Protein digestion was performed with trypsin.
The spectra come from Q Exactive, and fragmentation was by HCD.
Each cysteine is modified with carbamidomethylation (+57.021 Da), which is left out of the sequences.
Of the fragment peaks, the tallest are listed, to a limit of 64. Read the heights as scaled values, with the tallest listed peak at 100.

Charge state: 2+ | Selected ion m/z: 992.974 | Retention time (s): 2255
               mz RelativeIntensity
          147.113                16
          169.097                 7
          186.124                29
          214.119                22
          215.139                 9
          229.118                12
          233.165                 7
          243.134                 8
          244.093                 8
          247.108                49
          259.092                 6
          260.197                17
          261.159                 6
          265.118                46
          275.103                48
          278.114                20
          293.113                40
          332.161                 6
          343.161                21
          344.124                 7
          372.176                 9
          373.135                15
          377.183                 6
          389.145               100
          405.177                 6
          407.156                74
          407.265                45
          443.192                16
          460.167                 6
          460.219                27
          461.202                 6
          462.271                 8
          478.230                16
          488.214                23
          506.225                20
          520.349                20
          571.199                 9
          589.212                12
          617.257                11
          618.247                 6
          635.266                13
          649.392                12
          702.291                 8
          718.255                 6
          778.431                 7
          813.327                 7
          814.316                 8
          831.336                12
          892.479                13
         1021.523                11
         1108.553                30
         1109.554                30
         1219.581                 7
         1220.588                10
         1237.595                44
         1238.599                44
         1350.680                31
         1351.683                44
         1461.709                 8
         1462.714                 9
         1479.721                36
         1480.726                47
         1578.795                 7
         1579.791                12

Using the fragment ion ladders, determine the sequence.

The neutral mass of the precursor (m/z 992.974, 2+) is 1983.933 Da.

Series: y; read from: C-terminus; start: water plus a proton (19.018):
y1 147.113: +128.095 = K
y2 260.197: +113.084 = L/I
y3 407.265: +147.068 = F
y4 520.349: +113.084 = L/I
y5 649.392: +129.043 = E
y6 778.431: +129.039 = E
y7 892.479: +114.048 = N
y8 1021.523: +129.044 = E
y9 1108.553: +87.030 = S
y10 1237.595: +129.042 = E
y11 1350.680: +113.085 = L/I
y12 1479.721: +129.041 = E
y13 1578.795: +99.074 = V
Difference between MH+ and the last y ion: 406.15 = residues left unassigned

For the b series, read from the N-terminus and start from a proton (1.007):
b2 293.113: +292.106 = a gap (could be E + Y, in either order)
b3 407.156: +114.043 = N
b4 506.225: +99.069 = V
b5 635.266: +129.041 = E

Partial sequence: [292.106]NVELESENEELFLK. Each L may be isoleucine.

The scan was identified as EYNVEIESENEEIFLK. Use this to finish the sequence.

The gap of 292.106 is EY, calculated 292.106.
The peptide's calculated mass is 1983.931 Da.

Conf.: 99%
Fragment assignments: 147.113 [y(1)]; 186.124 [int. NV-CO]; 214.119 [int. NV]; 215.139 [int. EI-CO]; 229.118 [int. VE]; 233.165 [int. IF-CO]; 243.134 [int. EI]; 244.093 [int. EN]; 259.092 [int. EE]; 260.197 [y(2)]; 261.159 [int. IF]; 265.118 [a(2)]; 275.103 [b(2)-H2O]; 278.114 [int. YN]; 293.113 [b(2)]; 343.161 [int. NVE]; 372.176 [int. EIE]; 373.135 [int. ENE]; 377.183 [int. YNV]; 389.145 [b(3)-H2O]; 407.156 [b(3)]; 407.265 [y(3)]; 460.167 [int. ESEN]; 478.230 [a(4)]; 488.214 [b(4)-H2O]; 506.225 [b(4)]; 520.349 [y(4)]; 617.257 [b(5)-H2O]; 618.247 [b(5)-NH3]; 635.266 [b(5)]; 649.392 [y(5)]; 778.431 [y(6)]; 892.479 [y(7)]; 1021.523 [y(8)]; 1108.553 [y(9)]; 1109.554 [y(9) isotope]; 1219.581 [y(10)-H2O]; 1220.588 [y(10)-H2O isotope]; 1237.595 [y(10)]; 1238.599 [y(10) isotope]; 1350.680 [y(11)]; 1351.683 [y(11) isotope]; 1461.709 [y(12)-H2O]; 1462.714 [y(12)-H2O isotope]; 1479.721 [y(12)]; 1480.726 [y(12) isotope]; 1578.795 [y(13)]; 1579.791 [y(13) isotope]